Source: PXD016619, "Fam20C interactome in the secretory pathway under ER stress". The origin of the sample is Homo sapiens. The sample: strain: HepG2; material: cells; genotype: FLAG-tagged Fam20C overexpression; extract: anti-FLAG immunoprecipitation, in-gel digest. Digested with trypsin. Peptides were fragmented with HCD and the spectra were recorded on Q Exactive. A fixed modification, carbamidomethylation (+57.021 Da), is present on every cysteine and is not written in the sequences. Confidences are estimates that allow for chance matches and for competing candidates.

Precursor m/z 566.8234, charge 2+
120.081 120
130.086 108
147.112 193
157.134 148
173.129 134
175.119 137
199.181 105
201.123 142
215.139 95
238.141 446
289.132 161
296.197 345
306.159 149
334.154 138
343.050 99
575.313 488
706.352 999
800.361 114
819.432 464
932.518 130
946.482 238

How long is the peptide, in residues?
Residue count: 10.

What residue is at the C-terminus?
Arginine, written R.

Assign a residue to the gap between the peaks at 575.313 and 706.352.
The gap equals 131.039 and corresponds to methionine (M), which has a residue mass of 131.040.

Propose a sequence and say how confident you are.
LSLLMAESLR
Confidence in the match: near certain
Not ruled out: n/a

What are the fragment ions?
173.129,a2
175.119,y1
201.123,b2
296.197,b3-H2O
575.313,y5
706.352,y6
819.432,y7
932.518,y8